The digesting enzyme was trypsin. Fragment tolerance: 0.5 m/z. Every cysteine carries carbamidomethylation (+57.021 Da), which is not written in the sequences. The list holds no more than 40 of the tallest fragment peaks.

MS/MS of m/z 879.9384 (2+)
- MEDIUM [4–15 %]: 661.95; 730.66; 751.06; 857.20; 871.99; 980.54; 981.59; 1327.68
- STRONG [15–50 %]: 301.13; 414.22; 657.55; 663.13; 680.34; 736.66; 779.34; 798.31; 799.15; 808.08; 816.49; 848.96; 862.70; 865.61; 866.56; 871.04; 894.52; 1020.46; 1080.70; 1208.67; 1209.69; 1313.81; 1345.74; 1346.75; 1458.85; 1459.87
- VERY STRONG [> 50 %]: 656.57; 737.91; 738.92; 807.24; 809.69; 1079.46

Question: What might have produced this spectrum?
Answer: YHLHEVDEAYNKIK (99%)

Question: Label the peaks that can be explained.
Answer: 807.24: b13++, 1079.46: y9, 1345.74: y11, 871.04: p-H2O++, 865.61: y7, 1458.85: y12, 1208.67: y10, 680.34: b5, 414.22: b3, 866.56: y7 13C, 301.13: b2, 1209.69: y10 13C, 894.52: b7, 736.66: y6, 779.34: b6, 980.54: y8, 1327.68: y11-H2O

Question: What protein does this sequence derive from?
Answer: Fe-assimilating protein 1 (h43, Q9LD42), residues 136 to 149.

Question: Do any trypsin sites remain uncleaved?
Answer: The enzyme failed to cut after K12, giving a count of 1.